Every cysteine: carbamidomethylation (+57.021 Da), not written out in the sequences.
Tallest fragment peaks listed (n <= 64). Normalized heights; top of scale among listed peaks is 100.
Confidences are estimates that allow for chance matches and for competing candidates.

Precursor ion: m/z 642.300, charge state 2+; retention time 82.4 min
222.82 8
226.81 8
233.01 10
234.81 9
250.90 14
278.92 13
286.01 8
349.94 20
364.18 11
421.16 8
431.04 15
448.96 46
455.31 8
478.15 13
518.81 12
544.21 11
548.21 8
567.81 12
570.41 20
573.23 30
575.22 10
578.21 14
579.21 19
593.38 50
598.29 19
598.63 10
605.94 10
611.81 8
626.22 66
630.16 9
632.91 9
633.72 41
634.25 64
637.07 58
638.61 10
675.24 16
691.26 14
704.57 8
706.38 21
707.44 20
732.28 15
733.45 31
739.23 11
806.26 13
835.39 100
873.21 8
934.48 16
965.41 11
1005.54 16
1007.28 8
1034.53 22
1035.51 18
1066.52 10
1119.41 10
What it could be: {"YDAVELDMEAK": "99%"}
PTMs: none | Formula: C55H86N12O21S | Calculated mass: 1282.5751 Da | Share of listed intensity explained: 38% | Bond coverage: 7 of 10 | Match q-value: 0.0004 | Protein's organism: Desulfococcus multivorans | Observed mass: 1282.585 Da | Order taken from the database: Y1-D2, M8-E9, A10-K11
Explained peaks:
222.82 8 unknown
226.81 8 unknown
233.01 10 unknown
234.81 9 unknown
250.90 14 unknown
278.92 13 unknown
286.01 8 unknown
349.94 20 unknown
364.18 11 unknown
421.16 8 a4
431.04 15 unknown
448.96 46 unknown
455.31 8 unknown
478.15 13 y4
518.81 12 unknown
544.21 11 unknown
548.21 8 unknown
567.81 12 unknown
570.41 20 unknown
573.23 30 unknown
575.22 10 y5-H2O
578.21 14 b5
579.21 19 unknown
593.38 50 y5
598.29 19 unknown
598.63 10 unknown
605.94 10 unknown
611.81 8 unknown
626.22 66 unknown
630.16 9 unknown
632.91 9 unknown
633.72 41 parent-H2O(2+)
634.25 64 parent-NH3(2+)
637.07 58 unknown
638.61 10 unknown
675.24 16 unknown
691.26 14 b6
704.57 8 unknown
706.38 21 y6
707.44 20 unknown
732.28 15 unknown
733.45 31 unknown
739.23 11 unknown
806.26 13 b7
835.39 100 y7
873.21 8 unknown
934.48 16 y8
965.41 11 unknown
1005.54 16 y9
1007.28 8 unknown
1034.53 22 unknown
1035.51 18 unknown
1066.52 10 b9
1119.41 10 b10-H2O

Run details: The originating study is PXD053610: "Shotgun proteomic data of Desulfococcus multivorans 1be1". The specimen is from Desulfococcus multivorans DSM 2059. Experimental condition: strain: 1be1 (DSM 2059); material: cells; extract: whole-cell lysate, tryptic digest (soluble proteins, shotgun). Proteins were digested with trypsin. The instrument was Bruker Daltonics amaZon series. Fragment m/z values are accurate only to about 0.5.